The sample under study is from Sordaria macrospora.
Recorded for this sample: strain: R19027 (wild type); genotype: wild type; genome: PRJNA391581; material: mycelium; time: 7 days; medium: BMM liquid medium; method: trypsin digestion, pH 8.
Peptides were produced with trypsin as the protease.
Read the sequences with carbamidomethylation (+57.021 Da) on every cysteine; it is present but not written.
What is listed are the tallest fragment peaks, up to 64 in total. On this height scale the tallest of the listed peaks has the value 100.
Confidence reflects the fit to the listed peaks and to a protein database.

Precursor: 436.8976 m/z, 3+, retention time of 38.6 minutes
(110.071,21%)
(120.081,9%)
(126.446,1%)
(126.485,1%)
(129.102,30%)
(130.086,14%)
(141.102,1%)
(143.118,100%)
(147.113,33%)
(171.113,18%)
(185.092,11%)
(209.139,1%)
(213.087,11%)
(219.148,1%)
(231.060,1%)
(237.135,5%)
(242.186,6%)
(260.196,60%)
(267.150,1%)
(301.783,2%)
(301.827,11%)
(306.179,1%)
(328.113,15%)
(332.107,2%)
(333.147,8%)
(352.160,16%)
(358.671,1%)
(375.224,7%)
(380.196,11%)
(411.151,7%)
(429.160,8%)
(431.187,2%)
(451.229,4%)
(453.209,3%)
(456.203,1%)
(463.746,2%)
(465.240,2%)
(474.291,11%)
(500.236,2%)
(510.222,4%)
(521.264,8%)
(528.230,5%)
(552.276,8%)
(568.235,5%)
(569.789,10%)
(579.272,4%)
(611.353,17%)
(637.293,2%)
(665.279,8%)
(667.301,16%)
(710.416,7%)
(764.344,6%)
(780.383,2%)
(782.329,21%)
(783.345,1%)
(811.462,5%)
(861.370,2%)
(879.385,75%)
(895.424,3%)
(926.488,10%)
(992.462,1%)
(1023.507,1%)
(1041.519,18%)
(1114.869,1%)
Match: GLPDDTVHVN(deam)IK (prob. 0.99)
Bond coverage: 10 of 11; Source protein: Glutamate synthase [NADH] (SMACR_02431, A0A8S8ZNE8)
Peak identities: {"147.11": "y1 +K", "260.20": "y2 +I", "375.22": "y3 +N(deam)", "474.29": "y4 +V", "611.35": "y5 +H", "306.18": "y5 2+", "710.42": "y6 +V", "811.46": "y7 +T", "926.49": "y8 +D", "463.75": "y8 2+", "1041.52": "y9 +D", "521.26": "y9 2+", "569.79": "y10 2+ +P", "380.20": "y10 3+", "171.11": "b2 +GL", "129.10": "y1-H2O", "130.09": "y1-NH3", "242.19": "y2-H2O", "1023.51": "y9-H2O", "143.12": "a2", "185.09": "int. PD-CO", "209.14": "int. VH-CO", "213.09": "int. PD", "231.06": "int. DD", "237.14": "int. VH", "328.11": "int. PDD", "332.11": "int. DDT", "352.16": "int. HVN(deam)", "429.16": "int. PDDT", "451.23": "int. VHVN(deam)", "453.21": "int. DTVH", "528.23": "int. PDDTV", "110.07": "immonium H"}